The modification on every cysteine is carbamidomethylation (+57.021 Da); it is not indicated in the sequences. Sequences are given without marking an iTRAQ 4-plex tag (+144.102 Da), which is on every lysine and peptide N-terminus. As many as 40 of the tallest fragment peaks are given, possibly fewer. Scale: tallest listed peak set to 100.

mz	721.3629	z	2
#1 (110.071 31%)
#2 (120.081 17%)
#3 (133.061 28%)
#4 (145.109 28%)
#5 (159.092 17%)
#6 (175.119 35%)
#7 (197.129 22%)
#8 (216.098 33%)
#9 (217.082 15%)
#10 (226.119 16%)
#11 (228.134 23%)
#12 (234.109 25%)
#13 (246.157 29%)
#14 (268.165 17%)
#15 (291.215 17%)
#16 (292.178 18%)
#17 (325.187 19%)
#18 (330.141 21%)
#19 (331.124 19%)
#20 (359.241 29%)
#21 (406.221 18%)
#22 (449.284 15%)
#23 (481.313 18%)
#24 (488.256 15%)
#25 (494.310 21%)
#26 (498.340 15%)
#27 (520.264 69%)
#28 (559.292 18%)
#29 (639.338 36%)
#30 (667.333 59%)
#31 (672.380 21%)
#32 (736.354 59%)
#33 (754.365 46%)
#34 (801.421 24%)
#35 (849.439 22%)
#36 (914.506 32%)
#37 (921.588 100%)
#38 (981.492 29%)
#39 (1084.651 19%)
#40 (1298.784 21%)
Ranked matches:
1) FNNFSLNLNTN (0.99)
Share of listed intensity explained: 50%
Measured neutral mass: 1440.711 Da
Termini: one end was not made by the enzyme
Order not fixed by the main ion series: L6-N7, L8-N9
Fragment matches:
| m/z | ion |
|---|---|
| 120.081 | imm F |
| 133.061 | y1 |
| 145.109 | tag ion |
| 216.098 | y2-H2O |
| 217.082 | y2-NH3 |
| 228.134 | int(LN) |
| 234.109 | y2 |
| 292.178 | b1 |
| 330.141 | y3-H2O |
| 331.124 | y3-NH3 |
| 406.221 | b2 |
| 520.264 | b3 |
| 639.338 | a4 |
| 667.333 | b4 |
| 736.354 | b5-H2O |
| 754.365 | b5 |
| 849.439 | b6-H2O |
| 981.492 | b7 |

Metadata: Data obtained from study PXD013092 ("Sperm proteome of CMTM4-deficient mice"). The sample derives from Mus musculus. Sample conditions: material: sperm; itraq mix: Cmtm4 knockout and wild type. Proteins were proteolysed with trypsin. MS used: Q Exactive.